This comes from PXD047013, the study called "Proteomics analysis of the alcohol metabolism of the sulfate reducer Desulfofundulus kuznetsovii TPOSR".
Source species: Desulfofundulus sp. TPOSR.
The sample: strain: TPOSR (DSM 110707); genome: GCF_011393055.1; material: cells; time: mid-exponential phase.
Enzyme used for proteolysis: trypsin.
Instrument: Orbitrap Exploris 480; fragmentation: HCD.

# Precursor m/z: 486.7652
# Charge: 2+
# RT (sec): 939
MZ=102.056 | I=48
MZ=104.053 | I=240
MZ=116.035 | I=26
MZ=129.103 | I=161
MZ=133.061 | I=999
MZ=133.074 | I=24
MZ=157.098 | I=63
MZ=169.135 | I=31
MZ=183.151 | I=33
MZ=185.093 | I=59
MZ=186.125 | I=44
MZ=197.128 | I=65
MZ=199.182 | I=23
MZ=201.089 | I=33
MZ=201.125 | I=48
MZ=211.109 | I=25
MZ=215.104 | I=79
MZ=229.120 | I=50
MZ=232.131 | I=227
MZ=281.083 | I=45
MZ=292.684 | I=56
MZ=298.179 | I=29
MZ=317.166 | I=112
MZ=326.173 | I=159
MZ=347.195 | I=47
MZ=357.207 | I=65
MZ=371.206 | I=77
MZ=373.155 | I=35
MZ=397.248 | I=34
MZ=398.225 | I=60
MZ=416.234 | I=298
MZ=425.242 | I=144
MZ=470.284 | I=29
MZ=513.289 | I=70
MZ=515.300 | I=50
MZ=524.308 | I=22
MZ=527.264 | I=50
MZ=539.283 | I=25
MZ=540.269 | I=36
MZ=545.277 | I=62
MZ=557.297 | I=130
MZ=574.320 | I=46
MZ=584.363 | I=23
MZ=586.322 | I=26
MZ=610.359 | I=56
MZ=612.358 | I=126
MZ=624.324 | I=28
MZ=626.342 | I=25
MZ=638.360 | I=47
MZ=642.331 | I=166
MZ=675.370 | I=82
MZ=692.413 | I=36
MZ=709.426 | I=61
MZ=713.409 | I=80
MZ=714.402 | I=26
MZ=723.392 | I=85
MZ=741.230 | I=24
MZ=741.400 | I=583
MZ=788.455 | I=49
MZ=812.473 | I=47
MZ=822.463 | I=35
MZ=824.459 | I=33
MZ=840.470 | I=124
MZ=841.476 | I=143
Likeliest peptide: MGKVPVEVN
Assignment confidence: very strong
PTMs: none; Chemical formula: C42H73N11O13S; Precursor error: +5.0 ppm; Cleavages seen: 7 of 8; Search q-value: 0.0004; Observed mass: 971.516 Da; Specificity: one end was not made by the enzyme; Order taken from the database: G2-K3
Peak identities: y1 at 133.061; y2 at 232.131; y5 at 557.297; y8 at 841.476; b3 at 317.166; b4 at 416.234; b5 at 513.289; b6 at 612.358; b7 at 741.400; b7++ at 371.206; b8 at 840.470; y1-NH3 at 116.035; y2-NH3 at 215.104; y5-H2O at 539.283; y5-NH3 at 540.269; y6-H2O at 638.360; y8-NH3 at 824.459; b4-H2O at 398.225; b7-H2O at 723.392; b8-H2O at 822.463; a6 at 584.363; a7 at 713.409; a8 at 812.473; int. VP-CO at 169.135; int. GK at 186.125; int. VP at 197.128; int. VE-CO at 201.125; int. VE-H2O at 211.109; int. VE at 229.120; int. PVE at 326.173; int. VPVE at 425.242; imm. E at 102.056; imm. M at 104.053